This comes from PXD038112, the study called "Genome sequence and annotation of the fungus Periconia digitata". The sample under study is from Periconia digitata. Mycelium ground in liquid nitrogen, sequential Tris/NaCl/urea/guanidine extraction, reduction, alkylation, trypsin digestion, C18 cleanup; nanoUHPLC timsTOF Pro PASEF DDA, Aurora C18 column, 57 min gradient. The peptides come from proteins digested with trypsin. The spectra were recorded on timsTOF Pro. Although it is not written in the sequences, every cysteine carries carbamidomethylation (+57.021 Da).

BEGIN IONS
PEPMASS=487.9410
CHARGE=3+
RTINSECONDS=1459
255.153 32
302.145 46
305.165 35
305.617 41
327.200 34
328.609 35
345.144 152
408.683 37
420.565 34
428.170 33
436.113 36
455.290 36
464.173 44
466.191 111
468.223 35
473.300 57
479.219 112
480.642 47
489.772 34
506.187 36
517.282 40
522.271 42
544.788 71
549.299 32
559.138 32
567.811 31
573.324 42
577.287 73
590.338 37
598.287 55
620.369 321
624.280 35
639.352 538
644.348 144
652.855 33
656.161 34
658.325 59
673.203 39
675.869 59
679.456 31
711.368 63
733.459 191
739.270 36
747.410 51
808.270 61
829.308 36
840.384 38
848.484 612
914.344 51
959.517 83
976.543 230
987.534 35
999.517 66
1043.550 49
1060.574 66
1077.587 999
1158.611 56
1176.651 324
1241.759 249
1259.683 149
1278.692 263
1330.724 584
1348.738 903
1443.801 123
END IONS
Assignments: 327.200: y3-H2O+; 455.290: y4-H2O+; 473.300: y4+; 620.369: y5+; 639.352: y11++; 711.368: b7-H2O+; 733.459: y6+; 848.484: y7+; 959.517: y8-NH3+; 976.543: y8+; 1060.574: y9-NH3+; 1077.587: y9+; 1176.651: y10+; 1259.683: y11-H2O+; 1330.724: y12-H2O+; 1348.738: y12+
Sequence: LATVTQDIFKPTK (0.99)
PTMs: none | Formula: C67H112N16O20 | Species: Periconia digitata | Precursor neutral mass: 1460.801 Da | Order taken from the database: K10-K13